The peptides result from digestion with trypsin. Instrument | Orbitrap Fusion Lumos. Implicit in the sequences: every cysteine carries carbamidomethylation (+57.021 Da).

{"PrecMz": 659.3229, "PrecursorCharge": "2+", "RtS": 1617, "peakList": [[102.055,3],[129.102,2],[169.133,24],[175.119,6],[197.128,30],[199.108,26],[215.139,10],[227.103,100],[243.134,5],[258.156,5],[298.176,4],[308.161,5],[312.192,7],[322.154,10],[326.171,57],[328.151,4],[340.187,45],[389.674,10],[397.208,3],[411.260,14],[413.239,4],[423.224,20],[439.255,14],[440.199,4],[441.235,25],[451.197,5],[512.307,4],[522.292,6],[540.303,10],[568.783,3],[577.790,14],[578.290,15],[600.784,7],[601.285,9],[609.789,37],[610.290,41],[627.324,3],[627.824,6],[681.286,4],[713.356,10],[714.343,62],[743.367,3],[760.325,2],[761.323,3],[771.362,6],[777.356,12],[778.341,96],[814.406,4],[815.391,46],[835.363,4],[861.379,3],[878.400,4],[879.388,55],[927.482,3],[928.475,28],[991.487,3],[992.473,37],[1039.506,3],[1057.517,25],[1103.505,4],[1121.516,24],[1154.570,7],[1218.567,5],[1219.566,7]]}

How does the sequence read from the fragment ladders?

Precursor at m/z 659.3229 and 2+, hence neutral mass 1316.631 Da.

Starting from water plus a proton (19.018), the y series reads from the C-terminus:
y1 175.119: +156.101 = R
y2 322.154: +147.035 = M(+15.99)
y3 451.197: +129.043 = E
y5 681.286: +230.089 = possibly E + T, or M + V
y6 778.341: +97.055 = P
y7 879.388: +101.047 = T
y8 992.473: +113.085 = L/I
y9 1121.516: +129.043 = E
y10 1218.567: +97.051 = P
Spacing between the final y ion and MH+: 99.07 = V

The b series goes from the N-terminus, and its starting value is a proton (1.007):
b2 197.128: +196.121 = possibly P + V
b3 326.171: +129.043 = E
b4 439.255: +113.084 = L/I
b5 540.303: +101.048 = T

Partial sequence: VPELTP{230.089}EM[+15.9949]R. Read L as L or I.

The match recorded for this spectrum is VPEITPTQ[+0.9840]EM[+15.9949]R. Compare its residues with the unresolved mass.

230.089 Da is TQ[+0.9840], whose residues add up to 230.090.
Peptide mass: 1316.628 Da (calculated).

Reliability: 98%
Fragment matches:
mz,ion
102.055,Imm-E
169.133,a2
175.119,y1
197.128,b2
199.108,int(TP)
215.139,int(IT)
227.103,int(PE)
243.134,int(EI)
258.156,y2-CH4SO
298.176,a3
308.161,b3-H2O
312.192,int(ITP)
322.154,y2
326.171,b3
328.151,int(PTQ[+0.9840])
340.187,int(PEI)
389.674,y6²⁺
411.260,a4
413.239,int(ITPT)
439.255,b4
440.199,y7²⁺
441.235,int(PEIT)
451.197,y3
512.307,a5
522.292,b5-H2O
540.303,b5
577.790,y10-CH4SO²⁺
578.290,y10-CH4SO²⁺ iso1
600.784,y10-H2O²⁺
601.285,y10-H2O²⁺ iso1
609.789,y10²⁺
610.290,y10²⁺ iso1
627.324,prec-CH4SO²⁺
681.286,y5
714.343,y6-CH4SO
760.325,y6-H2O
778.341,y6
815.391,y7-CH4SO
861.379,y7-H2O
879.388,y7
928.475,y8-CH4SO
992.473,y8
1057.517,y9-CH4SO
1103.505,y9-H2O
1121.516,y9
1154.570,y10-CH4SO
1218.567,y10
1219.566,y10 iso1